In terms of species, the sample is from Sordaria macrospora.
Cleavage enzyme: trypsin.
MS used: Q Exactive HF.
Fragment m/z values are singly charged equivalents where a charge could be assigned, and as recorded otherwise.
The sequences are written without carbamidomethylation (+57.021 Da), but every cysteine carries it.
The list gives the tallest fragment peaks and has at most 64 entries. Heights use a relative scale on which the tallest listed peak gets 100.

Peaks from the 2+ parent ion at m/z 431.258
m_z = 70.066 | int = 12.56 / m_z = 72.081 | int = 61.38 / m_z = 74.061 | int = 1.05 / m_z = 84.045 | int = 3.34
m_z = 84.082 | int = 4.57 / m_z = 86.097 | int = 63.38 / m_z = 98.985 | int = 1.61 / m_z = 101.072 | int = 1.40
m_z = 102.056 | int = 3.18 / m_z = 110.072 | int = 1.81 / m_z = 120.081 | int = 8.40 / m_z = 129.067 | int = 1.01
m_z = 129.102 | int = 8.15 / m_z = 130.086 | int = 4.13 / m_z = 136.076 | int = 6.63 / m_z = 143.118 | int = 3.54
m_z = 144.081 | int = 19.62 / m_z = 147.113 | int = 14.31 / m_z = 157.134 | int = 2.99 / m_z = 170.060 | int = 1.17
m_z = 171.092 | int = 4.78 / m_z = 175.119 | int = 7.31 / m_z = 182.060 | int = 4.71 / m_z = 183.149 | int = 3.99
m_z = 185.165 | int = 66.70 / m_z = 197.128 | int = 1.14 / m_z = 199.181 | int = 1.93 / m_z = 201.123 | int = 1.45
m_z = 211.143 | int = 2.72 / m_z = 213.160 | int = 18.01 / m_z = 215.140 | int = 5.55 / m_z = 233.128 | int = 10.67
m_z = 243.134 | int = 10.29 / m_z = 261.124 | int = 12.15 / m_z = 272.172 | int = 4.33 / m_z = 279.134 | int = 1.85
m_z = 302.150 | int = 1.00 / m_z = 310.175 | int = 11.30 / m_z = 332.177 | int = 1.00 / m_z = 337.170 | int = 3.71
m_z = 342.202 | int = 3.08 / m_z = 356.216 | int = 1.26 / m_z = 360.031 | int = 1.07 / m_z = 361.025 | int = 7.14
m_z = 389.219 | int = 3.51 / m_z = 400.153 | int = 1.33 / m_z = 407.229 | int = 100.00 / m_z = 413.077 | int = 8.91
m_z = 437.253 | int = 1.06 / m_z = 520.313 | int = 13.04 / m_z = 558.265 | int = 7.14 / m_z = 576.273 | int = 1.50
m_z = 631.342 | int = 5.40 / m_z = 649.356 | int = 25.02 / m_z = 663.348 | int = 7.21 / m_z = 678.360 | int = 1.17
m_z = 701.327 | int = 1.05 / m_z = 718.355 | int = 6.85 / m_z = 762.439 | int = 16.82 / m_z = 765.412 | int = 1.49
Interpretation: VIT[Formyl]M[Oxidation]LLK [0.90]
Molecular formula: C39H72N8O11S | Matched intensity: 54% | Bond coverage: 4 of 6 | From protein: ABC transporter domain-containing protein (SMACR_00699, A0A8S9A041) | Position in protein: 286-292 | Protein's organism: Sordaria macrospora | Observed mass: 860.501 Da | Residues whose order the peaks leave open: M4-L6
Peak labels: y1 +K (147.113), y4 +M[Oxidation]LL (520.313), y5 +T[Formyl] (649.356), y6 +I (762.439), b2 +VI (213.160), b3 +T[Formyl] (342.202), y1-H2O (129.102), y1-NH3 (130.086), y5-H2O (631.342), a2 (185.165), int IT[Formyl]-CO (215.140), int IT[Formyl] (243.134), int M[Oxidation]L (261.124), immonium V (72.081), immonium K-NH3 (84.082), immonium L/I (86.097)